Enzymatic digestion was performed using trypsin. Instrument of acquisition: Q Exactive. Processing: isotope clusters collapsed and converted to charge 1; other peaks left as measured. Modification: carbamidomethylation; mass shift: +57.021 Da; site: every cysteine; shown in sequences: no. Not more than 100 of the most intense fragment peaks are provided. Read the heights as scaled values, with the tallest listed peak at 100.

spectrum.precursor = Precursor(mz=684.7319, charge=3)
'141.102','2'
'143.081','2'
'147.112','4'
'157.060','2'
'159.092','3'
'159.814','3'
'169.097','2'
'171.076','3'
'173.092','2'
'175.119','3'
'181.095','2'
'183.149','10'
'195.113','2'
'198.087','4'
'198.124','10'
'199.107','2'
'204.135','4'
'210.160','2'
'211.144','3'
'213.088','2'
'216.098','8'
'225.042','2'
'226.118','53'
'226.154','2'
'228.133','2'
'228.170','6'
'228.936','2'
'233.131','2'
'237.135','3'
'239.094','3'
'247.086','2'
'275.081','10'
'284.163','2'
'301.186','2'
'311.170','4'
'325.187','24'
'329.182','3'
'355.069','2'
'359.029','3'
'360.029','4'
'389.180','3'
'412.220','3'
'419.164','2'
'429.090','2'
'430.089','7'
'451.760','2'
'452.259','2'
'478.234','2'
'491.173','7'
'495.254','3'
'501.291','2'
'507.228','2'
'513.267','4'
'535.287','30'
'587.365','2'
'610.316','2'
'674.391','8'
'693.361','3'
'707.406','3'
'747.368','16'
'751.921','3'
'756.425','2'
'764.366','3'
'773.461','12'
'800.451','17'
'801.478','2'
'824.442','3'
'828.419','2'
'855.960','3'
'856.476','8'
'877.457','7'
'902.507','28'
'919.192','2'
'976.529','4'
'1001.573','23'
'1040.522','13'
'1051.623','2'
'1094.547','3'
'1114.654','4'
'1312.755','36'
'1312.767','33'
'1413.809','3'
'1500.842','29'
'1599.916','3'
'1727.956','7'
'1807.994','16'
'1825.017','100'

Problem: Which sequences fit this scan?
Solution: KVPQVSTPTLVEVSRNLGK - 99%

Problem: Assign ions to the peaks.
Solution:
  147.112 y1
  181.095 internal TP-H2O
  198.124 internal PQ-CO
  199.107 internal TP
  204.135 y2
  210.160 b2-H2O
  211.144 b2-NH3
  226.118 internal PQ
  228.133 internal QV
  228.170 b2
  325.187 internal VPQ
  329.182 y6-NH3++
  412.220 internal PQVS
  451.760 y8++
  452.259 y8++ isotope
  501.291 y9++
  513.267 internal PQVST
  587.365 y5
  610.316 internal PQVSTP
  674.391 y6
  707.406 y13++
  756.425 y7-NH3
  773.461 y7
  800.451 y15++
  855.960 y16-NH3++
  902.507 y8
  1001.573 y9
  1051.623 b10
  1114.654 y10
  1312.755 y12
  1413.809 y13
  1500.842 y14
  1599.916 y15
  1727.956 y16
  1807.994 y17-NH3
  1825.017 y17

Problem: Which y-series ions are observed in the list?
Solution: y1, y2, y5, y6, y7, y8, y9, y10, y12, y13, y14, y15, y16 and y17.

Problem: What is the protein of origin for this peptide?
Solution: Albumin (ALB, P02768), residues 438 to 456.

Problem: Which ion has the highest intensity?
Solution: That's y17 at m/z 1825.017, in other words the last 17 residues (PQVSTPTLVEVSRNLGK), charge 1+.